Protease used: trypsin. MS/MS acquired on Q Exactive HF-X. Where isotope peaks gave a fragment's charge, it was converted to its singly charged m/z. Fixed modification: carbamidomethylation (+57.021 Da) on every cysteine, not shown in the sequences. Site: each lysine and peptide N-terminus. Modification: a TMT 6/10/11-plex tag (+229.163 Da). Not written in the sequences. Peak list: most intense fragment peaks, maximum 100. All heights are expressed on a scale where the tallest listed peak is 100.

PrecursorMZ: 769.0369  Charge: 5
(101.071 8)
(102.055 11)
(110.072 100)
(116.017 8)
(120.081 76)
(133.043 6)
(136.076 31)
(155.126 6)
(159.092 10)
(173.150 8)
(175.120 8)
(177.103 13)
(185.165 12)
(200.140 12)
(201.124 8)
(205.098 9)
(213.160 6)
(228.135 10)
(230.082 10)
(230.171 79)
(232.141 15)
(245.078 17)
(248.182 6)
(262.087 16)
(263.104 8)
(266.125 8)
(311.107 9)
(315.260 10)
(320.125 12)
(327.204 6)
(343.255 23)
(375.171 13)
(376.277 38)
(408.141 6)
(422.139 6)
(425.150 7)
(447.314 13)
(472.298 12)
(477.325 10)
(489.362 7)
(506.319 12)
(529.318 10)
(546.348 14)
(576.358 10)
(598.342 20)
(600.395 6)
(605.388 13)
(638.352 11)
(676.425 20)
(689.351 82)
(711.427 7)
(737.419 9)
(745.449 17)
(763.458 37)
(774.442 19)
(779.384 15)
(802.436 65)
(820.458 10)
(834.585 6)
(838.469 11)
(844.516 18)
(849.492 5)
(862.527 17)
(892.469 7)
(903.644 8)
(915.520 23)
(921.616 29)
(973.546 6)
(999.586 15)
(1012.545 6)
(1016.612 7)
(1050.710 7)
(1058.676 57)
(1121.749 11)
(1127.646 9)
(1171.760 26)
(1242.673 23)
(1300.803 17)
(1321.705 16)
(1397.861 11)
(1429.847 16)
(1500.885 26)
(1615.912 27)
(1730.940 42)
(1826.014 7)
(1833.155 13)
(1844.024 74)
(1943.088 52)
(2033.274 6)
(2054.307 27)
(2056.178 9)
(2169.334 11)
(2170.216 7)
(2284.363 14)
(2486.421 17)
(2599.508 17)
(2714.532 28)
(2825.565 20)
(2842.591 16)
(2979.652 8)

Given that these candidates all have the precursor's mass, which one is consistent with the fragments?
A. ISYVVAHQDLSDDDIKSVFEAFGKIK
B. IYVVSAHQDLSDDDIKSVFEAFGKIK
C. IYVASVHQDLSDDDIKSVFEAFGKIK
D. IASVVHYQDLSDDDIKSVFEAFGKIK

Selected: C, IYVASVHQDLSDDDIKSVFEAFGKIK. Count the b and y ions that match: 19 for A, 21 for B, 23 for C and 18 for D.

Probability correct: 99%
Fragment assignments: 376.277 -> y1 | 489.362 -> y2 | 903.644 -> y4 | 1050.710 -> y5 | 1121.749 -> y6 | 1397.861 -> y8 | 2054.307 -> y12 | 2169.334 -> y13 | 2284.363 -> y14 | 2486.421 -> y16 | 2599.508 -> y17 | 2714.532 -> y18 | 2842.591 -> y19 | 2979.652 -> y20 | 343.255 -> b1 | 506.319 -> b2 | 605.388 -> b3 | 676.425 -> b4 | 763.458 -> b5 | 862.527 -> b6 | 999.586 -> b7 | 1127.646 -> b8 | 1242.673 -> b9 | 2825.565 -> y19-NH3 | 745.449 -> b5-H2O | 844.516 -> b6-H2O | 315.260 -> a1 | 101.071 -> immonium Q | 102.055 -> immonium E | 110.072 -> immonium H | 120.081 -> immonium F | 136.076 -> immonium Y | 230.171 -> cleaved tag